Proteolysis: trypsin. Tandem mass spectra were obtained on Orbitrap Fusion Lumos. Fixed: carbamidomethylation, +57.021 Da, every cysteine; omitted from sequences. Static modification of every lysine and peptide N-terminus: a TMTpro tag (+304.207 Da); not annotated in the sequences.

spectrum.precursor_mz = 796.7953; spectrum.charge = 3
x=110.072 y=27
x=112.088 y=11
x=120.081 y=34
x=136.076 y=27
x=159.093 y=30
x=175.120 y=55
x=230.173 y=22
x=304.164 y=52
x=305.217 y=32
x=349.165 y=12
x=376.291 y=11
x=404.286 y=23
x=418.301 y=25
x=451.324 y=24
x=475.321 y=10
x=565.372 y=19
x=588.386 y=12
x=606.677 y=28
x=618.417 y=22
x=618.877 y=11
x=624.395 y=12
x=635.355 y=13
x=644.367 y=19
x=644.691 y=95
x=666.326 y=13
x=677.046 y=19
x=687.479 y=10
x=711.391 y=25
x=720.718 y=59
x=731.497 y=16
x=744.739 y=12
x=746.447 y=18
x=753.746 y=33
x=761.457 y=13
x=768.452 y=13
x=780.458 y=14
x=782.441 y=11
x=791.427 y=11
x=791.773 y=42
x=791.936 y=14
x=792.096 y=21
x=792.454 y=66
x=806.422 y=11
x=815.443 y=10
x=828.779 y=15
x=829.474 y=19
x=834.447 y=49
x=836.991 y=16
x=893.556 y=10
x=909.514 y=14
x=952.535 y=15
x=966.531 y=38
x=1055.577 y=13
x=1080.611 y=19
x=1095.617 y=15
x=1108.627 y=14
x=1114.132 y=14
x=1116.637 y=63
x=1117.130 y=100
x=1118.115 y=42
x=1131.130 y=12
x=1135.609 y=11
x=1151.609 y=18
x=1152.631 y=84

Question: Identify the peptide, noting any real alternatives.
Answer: {"VITLWYRPPELLLGEER": "high"}

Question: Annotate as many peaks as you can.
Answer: immonium R-NH3 (112.088), immonium Y (136.076), immonium W (159.093), y1+ (175.120), y2+ (304.164), cleaved tag (305.217), a1+ (376.291), b1+ (404.286), b3+ (618.417), b7++ (618.877), b4+ (731.497), b10++ (780.458), y7+ (829.474), b11++ (836.991), y9+ (1055.577), y10-NH3+ (1135.609), y10+ (1152.631)

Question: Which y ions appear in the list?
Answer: y1, y2, y7, y9 and y10.

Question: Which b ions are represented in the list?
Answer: b1, b3, b4, b7, b10 and b11.

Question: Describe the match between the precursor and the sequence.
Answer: Error +4.3 ppm vs. calculated m/z 796.7919.

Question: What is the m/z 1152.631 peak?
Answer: That's y10+ at m/z 1152.631, in other words the last 10 residues (PPELLLGEER), charge 1+.